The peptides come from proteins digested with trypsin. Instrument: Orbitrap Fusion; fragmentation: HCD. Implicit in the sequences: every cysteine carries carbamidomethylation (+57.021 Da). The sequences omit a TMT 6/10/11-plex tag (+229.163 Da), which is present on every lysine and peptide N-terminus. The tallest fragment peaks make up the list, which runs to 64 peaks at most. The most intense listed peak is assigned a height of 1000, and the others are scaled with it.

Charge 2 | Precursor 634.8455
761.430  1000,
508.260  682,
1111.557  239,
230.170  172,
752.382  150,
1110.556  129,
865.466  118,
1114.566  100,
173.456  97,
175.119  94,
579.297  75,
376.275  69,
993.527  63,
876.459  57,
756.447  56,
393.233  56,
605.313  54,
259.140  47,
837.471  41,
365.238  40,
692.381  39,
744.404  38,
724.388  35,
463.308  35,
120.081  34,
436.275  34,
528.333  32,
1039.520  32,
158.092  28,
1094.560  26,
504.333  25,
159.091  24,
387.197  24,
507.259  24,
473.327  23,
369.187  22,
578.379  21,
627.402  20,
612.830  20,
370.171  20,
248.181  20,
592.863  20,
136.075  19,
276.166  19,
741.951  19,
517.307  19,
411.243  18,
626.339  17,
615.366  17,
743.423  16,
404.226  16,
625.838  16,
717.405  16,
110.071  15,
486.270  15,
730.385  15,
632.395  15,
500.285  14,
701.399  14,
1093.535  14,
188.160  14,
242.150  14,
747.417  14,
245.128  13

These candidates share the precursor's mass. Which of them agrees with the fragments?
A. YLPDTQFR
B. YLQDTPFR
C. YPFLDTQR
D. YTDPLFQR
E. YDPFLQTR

E, namely YDPFLQTR. Matching b and y ions: 4 for A, 4 for B, 6 for C, 4 for D and 12 for E.

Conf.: confident
Identified fragments: [(120.081, "Imm-F"), (136.075, "Imm-Y"), (158.092, "y1-NH3+"), (175.119, "y1+"), (230.170, "tag ion"), (242.150, "LQ internal"), (245.128, "PF internal"), (259.140, "y2-NH3+"), (276.166, "y2+"), (365.238, "a1+"), (387.197, "y3-NH3+"), (393.233, "b1+"), (404.226, "y3+"), (486.270, "PFLQ internal"), (500.285, "y4-NH3+"), (508.260, "b2+"), (517.307, "y4+"), (605.313, "b3+"), (625.838, "p-H2O++"), (626.339, "p-H2O++ 13C"), (724.388, "a4+"), (743.423, "y6-H2O+"), (744.404, "y6-NH3+"), (752.382, "b4+"), (761.430, "y6+"), (837.471, "a5+"), (865.466, "b5+"), (876.459, "y7+"), (993.527, "b6+")]
Probable second peptide in the scan: ALNVEWDTDQQK, charge 3, m/z 635.68; its peaks: y1+ 376.275, y2+ 504.333, b3+ 528.333, b4+ 627.402, y3+ 632.395, y4+ 747.417, b5+ 756.447